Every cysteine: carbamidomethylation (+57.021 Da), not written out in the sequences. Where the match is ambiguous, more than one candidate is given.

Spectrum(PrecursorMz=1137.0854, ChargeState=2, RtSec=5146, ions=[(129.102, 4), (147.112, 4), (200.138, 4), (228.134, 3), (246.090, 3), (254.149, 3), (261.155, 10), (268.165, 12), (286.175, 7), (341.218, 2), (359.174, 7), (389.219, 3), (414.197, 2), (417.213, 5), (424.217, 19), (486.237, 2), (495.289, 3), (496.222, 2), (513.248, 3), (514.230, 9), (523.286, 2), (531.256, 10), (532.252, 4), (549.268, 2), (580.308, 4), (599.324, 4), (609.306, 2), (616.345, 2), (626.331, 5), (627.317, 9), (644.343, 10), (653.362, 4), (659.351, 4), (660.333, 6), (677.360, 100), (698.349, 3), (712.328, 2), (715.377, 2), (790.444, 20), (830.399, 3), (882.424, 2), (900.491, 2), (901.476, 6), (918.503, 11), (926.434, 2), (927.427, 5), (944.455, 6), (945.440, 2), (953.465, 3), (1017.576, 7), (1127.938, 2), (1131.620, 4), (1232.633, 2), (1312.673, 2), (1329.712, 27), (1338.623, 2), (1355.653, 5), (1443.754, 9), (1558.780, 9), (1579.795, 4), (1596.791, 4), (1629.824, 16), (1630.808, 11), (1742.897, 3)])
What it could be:
- ATLMNIADNPTNVQLPGVYNK (99%)
PTMs: none; Formula: C99H161N27O32S; Error: +1.8 ppm; Intensity explained: 88%; Backbone bonds with an ion: 17 of 20; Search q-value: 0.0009; Residues the ladder does not order: A1-L3, P10-T11
Identified fragments:
- 147.112: y1
- 261.155: y2
- 424.217: y3
- 523.286: y4
- 580.308: y5
- 677.360: y6
- 790.444: y7
- 918.503: y8
- 1017.576: y9
- 1131.620: y10
- 1329.712: y12
- 1443.754: y13
- 1558.780: y14
- 1629.824: y15
- 1742.897: y16
- 286.175: b3
- 417.213: b4
- 531.256: b5
- 644.343: b6
- 715.377: b7
- 830.399: b8
- 944.455: b9
- 1355.653: b13
- 1596.791: b15
- 129.102: y1-H2O
- 660.333: y6-NH3
- 901.476: y8-NH3
- 1312.673: y12-NH3
- 268.165: b3-H2O
- 513.248: b5-H2O
- 514.230: b5-NH3
- 626.331: b6-H2O
- 627.317: b6-NH3
- 698.349: b7-NH3
- 926.434: b9-H2O
- 927.427: b9-NH3
- 1338.623: b13-NH3
- 389.219: a4
- 616.345: a6
- 200.138: internal NI-CO
- 228.134: internal NI
- 246.090: internal MN
- 254.149: internal PGV
- 341.218: internal VQL
- 359.174: internal LMN
- 414.197: internal NIAD
- 653.362: internal PTNVQL

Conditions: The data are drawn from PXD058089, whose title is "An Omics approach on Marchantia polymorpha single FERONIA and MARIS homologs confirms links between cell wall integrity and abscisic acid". Organism of origin: Marchantia polymorpha. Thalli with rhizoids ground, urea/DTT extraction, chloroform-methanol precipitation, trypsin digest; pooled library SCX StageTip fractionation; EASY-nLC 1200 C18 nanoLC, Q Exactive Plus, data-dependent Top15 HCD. Sample conditions: run type: fraction series; material: thallus with rhizoids; pooled conditions: Tak-1, Tak-2, Mpfer-1, Mpmri-1; extract: strong cation exchange fractionation; fraction: SCX fraction 5. The proteins were cleaved with trypsin. Fragmentation was carried out by HCD, with Q Exactive Plus as the instrument.